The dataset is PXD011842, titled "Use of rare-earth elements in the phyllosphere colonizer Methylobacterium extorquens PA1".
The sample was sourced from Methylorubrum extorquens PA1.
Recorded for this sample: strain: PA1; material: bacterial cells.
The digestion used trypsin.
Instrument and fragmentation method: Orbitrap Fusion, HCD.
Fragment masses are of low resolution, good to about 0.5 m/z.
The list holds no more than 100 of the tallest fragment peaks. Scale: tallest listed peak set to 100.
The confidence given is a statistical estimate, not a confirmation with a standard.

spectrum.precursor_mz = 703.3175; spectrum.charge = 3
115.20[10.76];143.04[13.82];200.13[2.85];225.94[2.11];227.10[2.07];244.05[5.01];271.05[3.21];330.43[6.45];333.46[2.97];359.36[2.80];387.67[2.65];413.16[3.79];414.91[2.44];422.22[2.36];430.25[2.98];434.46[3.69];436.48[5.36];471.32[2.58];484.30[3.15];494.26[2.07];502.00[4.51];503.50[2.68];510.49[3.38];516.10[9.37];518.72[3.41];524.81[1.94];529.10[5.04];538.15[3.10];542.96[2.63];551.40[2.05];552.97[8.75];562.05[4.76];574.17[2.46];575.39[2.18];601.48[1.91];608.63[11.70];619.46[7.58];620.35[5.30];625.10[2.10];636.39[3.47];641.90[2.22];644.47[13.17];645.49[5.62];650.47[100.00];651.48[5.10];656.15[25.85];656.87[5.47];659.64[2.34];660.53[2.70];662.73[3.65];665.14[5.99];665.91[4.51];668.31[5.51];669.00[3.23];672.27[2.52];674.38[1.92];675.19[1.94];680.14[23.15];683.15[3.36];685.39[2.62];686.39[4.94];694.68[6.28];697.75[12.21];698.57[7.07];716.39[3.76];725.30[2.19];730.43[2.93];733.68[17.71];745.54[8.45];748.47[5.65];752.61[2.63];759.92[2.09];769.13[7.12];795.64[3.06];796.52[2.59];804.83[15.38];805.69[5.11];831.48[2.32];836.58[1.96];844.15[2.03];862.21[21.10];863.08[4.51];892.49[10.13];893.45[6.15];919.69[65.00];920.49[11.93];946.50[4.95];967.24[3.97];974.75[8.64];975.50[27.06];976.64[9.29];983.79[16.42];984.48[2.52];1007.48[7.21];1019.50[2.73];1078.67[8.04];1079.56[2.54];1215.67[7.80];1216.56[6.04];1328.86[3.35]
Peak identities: 434.46 y4, 619.46 y6, 748.47 y7, 892.49 y9, 1007.48 y10, 1078.67 y11, 1215.67 y12, 608.63 y12(2+), 1328.86 y13, 733.68 y14(2+), 769.13 y15(2+), 804.83 y16(2+), 862.21 y17(2+), 919.69 y18(2+), 983.79 y19(2+), 143.04 b2, 516.10 b10(2+), 551.40 b11(2+), 745.54 b15(2+), 730.43 y7-H2O, 974.75 y19-H2O(2+), 484.30 b5-NH3, 115.20 a2, 656.15 y19(3+) or y13-H2O(2+), 697.75 precursor-H2O(3+), 1079.56 y11 isotope
Assignment: AAQDDAAHLHADGSEGQTASR - 99%
Molecular formula: C83H130N30O35 | Precursor error: -0.4 ppm | Explained intensity: 42% | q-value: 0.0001 | Residues the ladder does not order: G13-S14, G16-Q17, T18-R21